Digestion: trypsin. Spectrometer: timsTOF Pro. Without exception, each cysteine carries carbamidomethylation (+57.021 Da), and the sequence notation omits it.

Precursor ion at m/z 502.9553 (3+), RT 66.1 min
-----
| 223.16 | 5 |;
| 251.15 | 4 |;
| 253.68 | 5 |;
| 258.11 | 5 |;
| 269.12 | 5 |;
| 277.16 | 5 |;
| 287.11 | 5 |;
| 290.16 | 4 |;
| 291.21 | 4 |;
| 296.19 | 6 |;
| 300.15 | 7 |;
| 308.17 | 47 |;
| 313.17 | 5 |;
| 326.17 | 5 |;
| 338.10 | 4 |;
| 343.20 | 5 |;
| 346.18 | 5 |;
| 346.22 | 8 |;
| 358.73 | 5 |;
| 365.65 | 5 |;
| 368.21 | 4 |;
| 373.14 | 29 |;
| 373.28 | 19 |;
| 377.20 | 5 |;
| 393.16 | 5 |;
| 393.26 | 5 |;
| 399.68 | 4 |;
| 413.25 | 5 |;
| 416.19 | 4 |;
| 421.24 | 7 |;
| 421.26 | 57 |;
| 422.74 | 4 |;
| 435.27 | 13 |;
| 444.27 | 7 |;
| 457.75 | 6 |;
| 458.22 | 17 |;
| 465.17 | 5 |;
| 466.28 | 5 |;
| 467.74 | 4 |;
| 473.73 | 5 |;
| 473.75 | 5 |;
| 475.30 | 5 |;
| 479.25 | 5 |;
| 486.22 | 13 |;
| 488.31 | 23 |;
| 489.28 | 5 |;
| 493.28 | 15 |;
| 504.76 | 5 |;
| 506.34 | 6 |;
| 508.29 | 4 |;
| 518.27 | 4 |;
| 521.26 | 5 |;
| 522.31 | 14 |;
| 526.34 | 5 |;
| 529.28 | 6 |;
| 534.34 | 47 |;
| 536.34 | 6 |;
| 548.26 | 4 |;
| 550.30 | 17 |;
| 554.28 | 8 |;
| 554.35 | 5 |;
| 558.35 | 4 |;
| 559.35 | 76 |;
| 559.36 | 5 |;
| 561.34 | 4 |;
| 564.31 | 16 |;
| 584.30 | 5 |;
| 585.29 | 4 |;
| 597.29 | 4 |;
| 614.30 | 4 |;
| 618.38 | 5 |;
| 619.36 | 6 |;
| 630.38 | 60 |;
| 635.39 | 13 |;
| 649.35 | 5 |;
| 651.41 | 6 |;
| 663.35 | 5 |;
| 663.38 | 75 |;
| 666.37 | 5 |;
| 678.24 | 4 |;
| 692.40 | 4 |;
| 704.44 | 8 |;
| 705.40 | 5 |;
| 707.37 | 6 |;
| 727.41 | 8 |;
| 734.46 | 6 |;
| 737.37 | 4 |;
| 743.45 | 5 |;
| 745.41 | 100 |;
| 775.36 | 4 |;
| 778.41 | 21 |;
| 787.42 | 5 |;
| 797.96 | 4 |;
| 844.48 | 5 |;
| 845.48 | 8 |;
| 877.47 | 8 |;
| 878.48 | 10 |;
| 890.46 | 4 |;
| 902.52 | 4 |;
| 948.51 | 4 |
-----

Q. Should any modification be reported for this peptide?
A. No.

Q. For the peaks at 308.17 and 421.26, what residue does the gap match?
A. The difference is 113.09, which corresponds to leucine or isoleucine (L/I), residue mass 113.08.

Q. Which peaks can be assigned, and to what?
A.
223.16: internal HL-28
251.15: internal HL
258.11: internal DAA
290.16: b3-18
308.17: b3
373.14: internal DAAD
373.28: y3
393.26: a4
421.24: y8-17^2+
421.26: b4
435.27: internal AHLL
488.31: y4
534.34: b5
559.35: y5
630.38: y6
727.41: y7-18
745.41: y7
877.47: b8
948.51: b9

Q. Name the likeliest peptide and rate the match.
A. VAHLLDIDAADLIK, probability 0.99

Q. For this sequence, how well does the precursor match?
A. We calculate m/z 502.9557, so the error is -0.8 ppm.

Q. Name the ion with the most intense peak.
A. Assignment for m/z 745.41: y7, i.e. the last 7 residues (DAADLIK), charge 1+.

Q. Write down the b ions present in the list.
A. b3, b4, b5, b8 and b9.